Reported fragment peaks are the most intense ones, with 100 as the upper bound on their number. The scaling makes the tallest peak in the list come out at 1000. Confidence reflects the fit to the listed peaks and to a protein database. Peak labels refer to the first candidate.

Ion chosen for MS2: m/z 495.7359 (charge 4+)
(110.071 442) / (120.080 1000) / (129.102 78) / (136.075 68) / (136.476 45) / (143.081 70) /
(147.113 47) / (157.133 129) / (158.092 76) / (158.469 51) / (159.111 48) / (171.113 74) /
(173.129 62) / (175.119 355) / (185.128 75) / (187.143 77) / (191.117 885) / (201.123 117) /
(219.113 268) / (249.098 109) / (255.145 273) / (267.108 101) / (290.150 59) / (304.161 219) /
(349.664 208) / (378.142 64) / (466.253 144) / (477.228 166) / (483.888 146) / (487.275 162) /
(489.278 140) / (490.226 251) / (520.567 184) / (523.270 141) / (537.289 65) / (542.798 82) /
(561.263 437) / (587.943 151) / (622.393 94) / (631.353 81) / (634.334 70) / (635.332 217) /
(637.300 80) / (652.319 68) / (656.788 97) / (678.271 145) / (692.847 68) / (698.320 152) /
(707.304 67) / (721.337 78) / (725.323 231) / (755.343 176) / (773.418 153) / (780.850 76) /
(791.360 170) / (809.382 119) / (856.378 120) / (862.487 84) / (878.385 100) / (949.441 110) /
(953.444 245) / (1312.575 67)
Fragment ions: y1 +R at 175.119 | y2 +E at 304.161 | y4 +GE at 490.226 | y5 +A at 561.263 | y6 +H at 698.320 | y6++ at 349.664 | y7 +G at 755.343 | y9 +PT at 953.444 | y9++ at 477.228 | y12 +EET at 1312.575 | y12++ at 656.788 | y13++ +H at 725.323 | y13+++ at 483.888 | y16+++ +ALQ at 587.943 | b2 +AF at 219.113 | b3 +A at 290.150 | y1-NH3 at 158.092 | a2 at 191.117 | internal-AL-CO at 157.133 | internal-AL at 185.128 | internal-HE-H2O at 249.098 | internal-HE at 267.108 | immonium H at 110.071 | immonium F at 120.080
Top hit: AFALQHEETPTGHAGEER
Chance of being right: 0.99
PTMs: none
Mass error: +0.6 ppm
Bond coverage: 11 of 17
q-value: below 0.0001
From protein: Uncharacterized protein (TGME49_319900, S8F9P9)
Protein positions: 1937-1954
Organism: Toxoplasma gondii
Precursor neutral mass: 1978.914 Da
Residues whose order the peaks leave open: A1-F2, L4-Q5, E7-T9, P10-T11, G15-E16

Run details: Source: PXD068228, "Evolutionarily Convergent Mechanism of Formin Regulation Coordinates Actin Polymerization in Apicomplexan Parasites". Species sampled: Toxoplasma gondii ME49. Conditions of this sample: strain: ME49; extract: in-gel tryptic digest. For digestion, trypsin was used. Mass spectrometer: Orbitrap Eclipse.